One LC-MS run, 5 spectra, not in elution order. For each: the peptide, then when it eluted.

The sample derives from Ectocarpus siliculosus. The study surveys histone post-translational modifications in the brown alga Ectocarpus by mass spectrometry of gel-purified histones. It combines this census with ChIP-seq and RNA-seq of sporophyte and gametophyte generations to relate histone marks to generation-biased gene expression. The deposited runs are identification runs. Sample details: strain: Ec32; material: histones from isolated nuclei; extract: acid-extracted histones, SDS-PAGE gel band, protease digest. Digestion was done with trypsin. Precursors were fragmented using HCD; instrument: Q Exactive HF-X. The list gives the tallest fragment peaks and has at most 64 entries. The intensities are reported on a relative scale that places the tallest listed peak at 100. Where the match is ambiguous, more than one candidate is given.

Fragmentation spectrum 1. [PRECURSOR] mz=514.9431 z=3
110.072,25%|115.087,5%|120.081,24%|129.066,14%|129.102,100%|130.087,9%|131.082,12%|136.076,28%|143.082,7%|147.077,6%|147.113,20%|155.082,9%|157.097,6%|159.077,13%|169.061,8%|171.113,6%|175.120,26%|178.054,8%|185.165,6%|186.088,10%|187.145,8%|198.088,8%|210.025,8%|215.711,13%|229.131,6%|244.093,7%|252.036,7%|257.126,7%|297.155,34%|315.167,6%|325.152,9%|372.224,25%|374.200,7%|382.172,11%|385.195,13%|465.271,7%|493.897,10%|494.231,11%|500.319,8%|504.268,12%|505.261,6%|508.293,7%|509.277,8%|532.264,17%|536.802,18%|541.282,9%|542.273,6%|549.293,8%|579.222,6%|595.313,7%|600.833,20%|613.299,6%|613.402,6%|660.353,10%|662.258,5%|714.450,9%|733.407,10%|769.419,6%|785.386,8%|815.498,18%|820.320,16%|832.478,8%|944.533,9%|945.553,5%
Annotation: 147.113 [y1], 372.224 [y4], 500.319 [y5], 613.402 [y6], 714.450 [y7], 815.498 [y8], 944.533 [y9], 508.293 [y10++], 536.802 [y11++], 600.833 [y13++], 244.093 [b3], 129.102 [y1-H2O], 130.087 [y1-NH3], 169.061 [b2-H2O], 325.152 [b4-H2O], 382.172 [b5-H2O], 159.077 [a2], 186.088 [internal-GAG], 257.126 [internal-GAGA]
Peptide candidates:
  EGGVGAGAETTIKPGAK (confidence 0.99)
tR = 28.9 min

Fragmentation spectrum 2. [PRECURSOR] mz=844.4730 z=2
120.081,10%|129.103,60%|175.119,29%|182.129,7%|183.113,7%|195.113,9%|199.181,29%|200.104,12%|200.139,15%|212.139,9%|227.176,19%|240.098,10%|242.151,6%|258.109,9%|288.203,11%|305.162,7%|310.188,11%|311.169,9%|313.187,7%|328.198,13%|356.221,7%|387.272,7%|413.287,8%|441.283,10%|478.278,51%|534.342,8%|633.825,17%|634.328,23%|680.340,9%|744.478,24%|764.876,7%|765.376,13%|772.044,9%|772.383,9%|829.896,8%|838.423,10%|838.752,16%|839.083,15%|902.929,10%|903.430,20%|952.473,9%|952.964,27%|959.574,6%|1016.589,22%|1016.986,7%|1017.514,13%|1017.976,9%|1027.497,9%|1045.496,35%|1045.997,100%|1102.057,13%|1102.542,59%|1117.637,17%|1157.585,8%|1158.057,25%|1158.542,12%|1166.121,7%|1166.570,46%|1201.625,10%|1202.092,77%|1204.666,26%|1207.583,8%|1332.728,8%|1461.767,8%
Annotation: 175.119 [y1], 288.203 [y2], 387.272 [y3], 534.342 [y4], 744.478 [y6], 959.574 [y8], 1016.589 [y9], 1117.637 [y10], 1204.666 [y11], 1332.728 [y12], 1461.767 [y13], 227.176 [b2], 356.221 [b3], 199.181 [a2], 120.081 [F immonium]
Peptide candidates:
  LIEQSTGNTPIFVIR (confidence 0.99)
Likely co-fragmented peptide: KAQLGEVFEFDRTSLESDGVFR (3+), giving 200.139 [b2], 328.198 [b3], 441.283 [b4], 478.278 [y4], 680.340 [y6]
tR = 70.8 min

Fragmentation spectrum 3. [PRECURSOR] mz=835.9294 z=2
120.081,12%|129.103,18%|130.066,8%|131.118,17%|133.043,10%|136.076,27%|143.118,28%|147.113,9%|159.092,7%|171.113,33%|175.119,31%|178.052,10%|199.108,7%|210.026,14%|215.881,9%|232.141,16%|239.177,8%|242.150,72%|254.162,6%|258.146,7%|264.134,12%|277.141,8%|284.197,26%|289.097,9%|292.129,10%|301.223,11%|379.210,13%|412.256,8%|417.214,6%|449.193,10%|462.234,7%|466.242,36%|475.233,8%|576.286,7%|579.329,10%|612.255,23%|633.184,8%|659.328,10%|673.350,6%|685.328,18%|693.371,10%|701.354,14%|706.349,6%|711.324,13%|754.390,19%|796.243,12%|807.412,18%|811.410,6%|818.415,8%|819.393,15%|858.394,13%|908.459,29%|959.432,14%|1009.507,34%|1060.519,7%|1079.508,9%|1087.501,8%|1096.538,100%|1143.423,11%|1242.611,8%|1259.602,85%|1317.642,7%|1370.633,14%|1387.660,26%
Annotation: 175.119 [y1], 232.141 [y2], 379.210 [y3], 466.242 [y4], 579.329 [y5], 693.371 [y6], 807.412 [y7], 908.459 [y8], 1009.507 [y9], 1096.538 [y10], 1259.602 [y11], 1387.660 [y12], 171.113 [b2], 284.197 [b3], 412.256 [b4], 1079.508 [y10-NH3], 1370.633 [y12-NH3], 685.328 [y12-H2O++], 143.118 [a2], 242.150 [internal-IQ], 264.134 [internal-QY-CO], 292.129 [internal-QY], 462.234 [internal-NLSF], 120.081 [F immonium], 136.076 [Y immonium]
Peptide candidates:
  GIIQYSTTNNLSFGR (confidence 0.99)
tR = 64.2 min

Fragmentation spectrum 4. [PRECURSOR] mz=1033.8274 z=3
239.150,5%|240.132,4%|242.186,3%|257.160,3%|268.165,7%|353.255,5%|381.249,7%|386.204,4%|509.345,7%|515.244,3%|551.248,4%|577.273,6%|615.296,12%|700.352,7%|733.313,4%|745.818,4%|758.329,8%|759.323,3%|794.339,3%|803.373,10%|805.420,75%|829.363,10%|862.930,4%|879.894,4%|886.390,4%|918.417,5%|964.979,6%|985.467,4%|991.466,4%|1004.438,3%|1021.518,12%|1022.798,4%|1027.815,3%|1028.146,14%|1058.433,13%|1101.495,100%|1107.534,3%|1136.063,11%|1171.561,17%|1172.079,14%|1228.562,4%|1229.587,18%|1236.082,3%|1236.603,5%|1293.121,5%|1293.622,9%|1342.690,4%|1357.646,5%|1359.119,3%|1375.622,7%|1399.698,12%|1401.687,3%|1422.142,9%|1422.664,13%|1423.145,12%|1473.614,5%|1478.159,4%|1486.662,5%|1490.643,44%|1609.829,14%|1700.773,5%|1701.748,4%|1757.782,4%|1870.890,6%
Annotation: 577.273 [y4], 803.373 [y6], 1004.438 [y8], 1101.495 [y9], 551.248 [y9++], 1229.587 [y10], 615.296 [y10++], 1342.690 [y11], 1399.698 [y12], 700.352 [y12++], 1609.829 [y14], 805.420 [y14++], 862.930 [y15++], 964.979 [y17++], 1021.518 [y18++], 1107.534 [y20++], 1136.063 [y21++], 1171.561 [y22++], 1236.082 [y23++], 1293.121 [y24++], 1357.646 [y25++], 1422.142 [y26++], 257.160 [b2], 386.204 [b3], 515.244 [b4], 758.329 [b6], 829.363 [b7], 886.390 [b8], 1058.433 [b10], 1228.562 [b12], 1375.622 [b13], 1490.643 [b14], 745.818 [b14++], 794.339 [b15++], 1700.773 [b16], 1757.782 [b17], 1870.890 [b18], 239.150 [b2-H2O], 240.132 [b2-NH3], 1473.614 [b14-NH3], 991.466 [b19-NH3++], 1027.815 [parent-H2O+++], 1028.146 [parent-NH3+++], 242.186 [internal-LK], 268.165 [internal-PLG], 381.249 [internal-PLGL], 509.345 [internal-PLGLK], 1293.622 [y24++ 13C]
Peptide candidates:
  KQEENEAGGDLGFDPLGLKPSNPESWER (confidence 0.99)
tR = 69.0 min

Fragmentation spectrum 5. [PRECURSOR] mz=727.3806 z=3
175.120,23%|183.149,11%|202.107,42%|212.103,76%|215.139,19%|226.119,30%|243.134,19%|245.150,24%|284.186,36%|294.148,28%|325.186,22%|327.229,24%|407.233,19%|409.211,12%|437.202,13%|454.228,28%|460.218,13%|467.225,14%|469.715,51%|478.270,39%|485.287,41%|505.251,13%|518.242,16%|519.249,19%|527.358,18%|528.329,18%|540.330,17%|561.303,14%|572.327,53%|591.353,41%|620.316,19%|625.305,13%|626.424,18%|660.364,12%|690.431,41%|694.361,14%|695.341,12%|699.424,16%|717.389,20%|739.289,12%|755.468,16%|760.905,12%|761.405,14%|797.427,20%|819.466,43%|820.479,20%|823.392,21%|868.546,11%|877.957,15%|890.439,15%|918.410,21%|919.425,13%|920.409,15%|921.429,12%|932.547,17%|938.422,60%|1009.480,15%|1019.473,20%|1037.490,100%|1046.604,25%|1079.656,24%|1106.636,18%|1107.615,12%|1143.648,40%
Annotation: 294.148 [y2], 407.233 [y3], 478.270 [y4], 591.353 [y5], 819.466 [y7], 932.547 [y8], 1143.648 [y10], 572.327 [y10++], 823.392 [b7], 938.422 [b8], 469.715 [b8++], 1037.490 [b9], 519.249 [b9++], 527.358 [y5-CH4SO], 626.424 [y6-CH4SO], 755.468 [y7-CH4SO], 868.546 [y8-CH4SO], 540.330 [y10-CH4SO++], 920.409 [b8-H2O], 1019.473 [b9-H2O], 212.103 [internal-PN], 215.139 [internal-EI-CO], 243.134 [internal-EI], 325.186 [internal-PNL], 454.228 [internal-PNLE]
Peptide candidates:
  AKHDEIEDVPNLEVLALM(+15.99)K (confidence 0.99)
tR = 66.2 min